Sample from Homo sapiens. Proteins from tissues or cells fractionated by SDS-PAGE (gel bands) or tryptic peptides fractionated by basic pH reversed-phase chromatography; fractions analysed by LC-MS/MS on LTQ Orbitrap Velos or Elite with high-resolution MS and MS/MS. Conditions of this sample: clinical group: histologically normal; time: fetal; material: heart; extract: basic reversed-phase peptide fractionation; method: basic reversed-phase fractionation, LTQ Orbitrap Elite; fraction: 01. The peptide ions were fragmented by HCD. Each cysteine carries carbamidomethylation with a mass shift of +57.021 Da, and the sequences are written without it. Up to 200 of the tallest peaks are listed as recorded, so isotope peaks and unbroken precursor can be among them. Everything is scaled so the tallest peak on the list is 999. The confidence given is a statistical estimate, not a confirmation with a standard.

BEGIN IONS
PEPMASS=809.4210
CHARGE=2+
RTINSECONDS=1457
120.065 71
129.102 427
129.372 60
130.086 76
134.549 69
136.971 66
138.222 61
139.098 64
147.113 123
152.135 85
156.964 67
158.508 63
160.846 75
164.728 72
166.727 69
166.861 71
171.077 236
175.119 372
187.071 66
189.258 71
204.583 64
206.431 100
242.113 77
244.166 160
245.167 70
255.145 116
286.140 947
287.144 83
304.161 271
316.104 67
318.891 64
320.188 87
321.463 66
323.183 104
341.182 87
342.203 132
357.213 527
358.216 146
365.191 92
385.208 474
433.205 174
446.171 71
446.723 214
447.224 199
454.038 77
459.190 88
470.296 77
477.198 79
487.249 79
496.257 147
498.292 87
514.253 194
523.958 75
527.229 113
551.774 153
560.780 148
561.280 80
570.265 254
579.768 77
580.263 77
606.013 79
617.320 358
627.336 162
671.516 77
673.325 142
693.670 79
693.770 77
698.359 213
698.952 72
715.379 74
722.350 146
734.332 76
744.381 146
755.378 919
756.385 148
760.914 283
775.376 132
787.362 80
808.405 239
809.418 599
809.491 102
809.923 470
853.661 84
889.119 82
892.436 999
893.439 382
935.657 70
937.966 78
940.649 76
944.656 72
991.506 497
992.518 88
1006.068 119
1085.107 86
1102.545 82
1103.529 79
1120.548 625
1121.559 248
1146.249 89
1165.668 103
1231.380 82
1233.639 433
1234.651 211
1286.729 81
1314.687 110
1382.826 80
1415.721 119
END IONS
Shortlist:
* LGDVIEVHGKHEER [99%]
Molecular formula: C69H112N22O23 | Monoisotopic mass: 1616.8271 Da | Precursor mass error: +0.2 ppm | Explained intensity: 62% | Bonds covered: 11 of 13 | Neutral mass: 1616.827 Da | Order not fixed by the main ion series: L1-D3
Fragment matches:
ion	m/z
y7	892.436
b3	286.140
y6	755.378
y9	1120.548
precursor++	809.418
a4	357.213
y8	991.506
b4	385.208
precursor++ M+1	809.923
y10	1233.639
y7 M+1	893.439
y1	175.119
y10++	617.320
y2	304.161
y4	570.265
y9 M+1	1121.559
y7++	446.723
y5	698.359
y10 M+1	1234.651
y7++ M+1	447.224
y3	433.205
b6	627.336
y9-H2O++	551.774
y6 M+1	756.385
y9++	560.780
y8++	496.257
a4 M+1	358.216
internal-VIE	342.203
b12	1314.687
internal-HGK	323.183
y8 M+1	992.518
b5	498.292
b3 M+1	287.144
y9-H2O	1102.545
y9++ M+1	561.280
y9-NH3	1103.529
y8-H2O++	487.249
a5	470.296